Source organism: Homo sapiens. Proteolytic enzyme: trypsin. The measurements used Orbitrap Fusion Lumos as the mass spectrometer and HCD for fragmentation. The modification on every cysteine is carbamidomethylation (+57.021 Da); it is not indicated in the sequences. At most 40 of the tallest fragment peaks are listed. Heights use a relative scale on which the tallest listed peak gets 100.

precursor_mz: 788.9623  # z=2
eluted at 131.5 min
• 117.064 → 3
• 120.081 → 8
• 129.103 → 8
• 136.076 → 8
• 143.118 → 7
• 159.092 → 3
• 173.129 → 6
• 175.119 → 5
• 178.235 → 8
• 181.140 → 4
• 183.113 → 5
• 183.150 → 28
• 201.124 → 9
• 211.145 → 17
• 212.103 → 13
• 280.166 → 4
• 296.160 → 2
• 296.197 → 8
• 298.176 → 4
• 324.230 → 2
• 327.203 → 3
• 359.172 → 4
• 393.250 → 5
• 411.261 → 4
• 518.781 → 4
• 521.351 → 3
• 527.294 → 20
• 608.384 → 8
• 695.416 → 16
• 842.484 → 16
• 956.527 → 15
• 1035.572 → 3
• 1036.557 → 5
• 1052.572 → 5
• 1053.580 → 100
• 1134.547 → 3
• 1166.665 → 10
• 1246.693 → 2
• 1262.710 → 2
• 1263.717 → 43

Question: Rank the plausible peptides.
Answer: ISLPLPNFSSLNLR(+6.02) (99%)

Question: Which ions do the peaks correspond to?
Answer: 120.08: imm F, 173.13: a2, 181.14: y1, 183.11: b2-H2O, 183.15: int. LP-CO, 201.12: b2, 211.15: int. LP, 212.10: int. PN, 280.17: int. SLP-H2O, 296.20: b3-H2O, 298.18: int. SLP, 324.23: int. LPL, 359.17: int. PNF, 393.25: b4-H2O, 411.26: b4, 518.78: y9-NH3++, 521.35: y4, 527.29: y9++, 608.38: y5, 695.42: y6, 842.48: y7, 956.53: y8, 1035.57: y9-H2O, 1036.56: y9-NH3, 1053.58: y9, 1166.67: y10, 1246.69: y11-NH3, 1263.72: y11

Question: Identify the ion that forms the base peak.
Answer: The annotation at m/z 1053.580 is y9, which stands for the last 9 residues (PNFSSLNLR), charge 1+.